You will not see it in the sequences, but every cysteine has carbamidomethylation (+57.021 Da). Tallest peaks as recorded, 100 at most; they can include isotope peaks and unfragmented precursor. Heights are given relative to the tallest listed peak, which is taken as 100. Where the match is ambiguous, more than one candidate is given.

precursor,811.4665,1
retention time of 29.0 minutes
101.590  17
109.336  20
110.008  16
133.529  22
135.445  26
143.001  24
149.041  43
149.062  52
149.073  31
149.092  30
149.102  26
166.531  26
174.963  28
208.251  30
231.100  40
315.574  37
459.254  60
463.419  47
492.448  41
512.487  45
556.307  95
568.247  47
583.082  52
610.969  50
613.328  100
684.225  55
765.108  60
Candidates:
#1 VVGPPGTGK	probable, 90%
Molecular formula: C36H62N10O11; Calculated mass: 810.4600 Da; Error: -0.9 ppm; Share of listed intensity explained: 23%; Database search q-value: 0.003; Organism: Homo sapiens; Measured neutral mass: 810.459 Da; Residues whose order the peaks leave open: P5-K9
Assigned peaks: 613.328 (y7) | 556.307 (y6) | 459.254 (y5)

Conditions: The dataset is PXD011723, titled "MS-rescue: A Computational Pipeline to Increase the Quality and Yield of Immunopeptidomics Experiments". Source organism: Homo sapiens. Sample conditions: strain: Jurkat; material: cells; health: T-cell acute lymphoblastic leukemia; treatment: lysis with sodium deoxycholate; dose: 0.25% (w/v); extract: HLA class I immunoprecipitation (W6/32); fraction: pooled even fractions. Was there a digestion step? No, the peptides were measured without protease treatment. What were the spectra measured on? Orbitrap Fusion Lumos.